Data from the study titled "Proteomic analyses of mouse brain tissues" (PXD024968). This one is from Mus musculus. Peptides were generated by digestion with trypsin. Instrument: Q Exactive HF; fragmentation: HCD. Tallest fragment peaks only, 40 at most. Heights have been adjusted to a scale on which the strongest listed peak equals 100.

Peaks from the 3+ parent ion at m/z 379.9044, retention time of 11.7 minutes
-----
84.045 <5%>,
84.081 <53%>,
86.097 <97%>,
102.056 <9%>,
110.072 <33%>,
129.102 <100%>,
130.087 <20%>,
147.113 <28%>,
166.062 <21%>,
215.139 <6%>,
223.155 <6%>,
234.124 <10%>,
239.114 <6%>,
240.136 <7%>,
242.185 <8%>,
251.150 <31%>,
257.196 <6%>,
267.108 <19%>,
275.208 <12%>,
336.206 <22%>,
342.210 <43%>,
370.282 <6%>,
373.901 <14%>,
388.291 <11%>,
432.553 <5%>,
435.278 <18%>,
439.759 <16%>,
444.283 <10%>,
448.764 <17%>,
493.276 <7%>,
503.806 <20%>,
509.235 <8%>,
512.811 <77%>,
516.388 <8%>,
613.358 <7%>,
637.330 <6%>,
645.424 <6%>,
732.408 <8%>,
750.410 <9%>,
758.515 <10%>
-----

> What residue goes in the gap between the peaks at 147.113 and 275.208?
The match is lysine (K): gap 128.095, residue mass 128.095.

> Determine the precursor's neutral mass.
A neutral mass of 1136.691 Da follows from (m/z − 1.00728) × 3.

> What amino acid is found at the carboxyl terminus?
Lysine, K.

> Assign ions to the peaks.
84.045	imm E-H2O
84.081	imm K-NH3
86.097	imm L/I
102.056	imm E
110.072	imm H
129.102	y1-H2O+
130.087	y1-NH3+
147.113	y1+
223.155	a2+
239.114	int(HE-CO)
242.185	int(KI)
251.150	b2+
257.196	y2-H2O+
267.108	int(HE)
275.208	y2+
342.210	y8+++
370.282	y3-H2O+
373.901	precursor-H2O+++
388.291	y3+
435.278	y7-H2O++
444.283	y7++
493.276	b4+
503.806	y8-H2O++
509.235	int(HELE)
512.811	y8++
516.388	y4+
645.424	y5+
732.408	b6-H2O+
750.410	b6+
758.515	y6+

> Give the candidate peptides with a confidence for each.
IHELEKIKK
Probability correct: 99%
Runners-up: -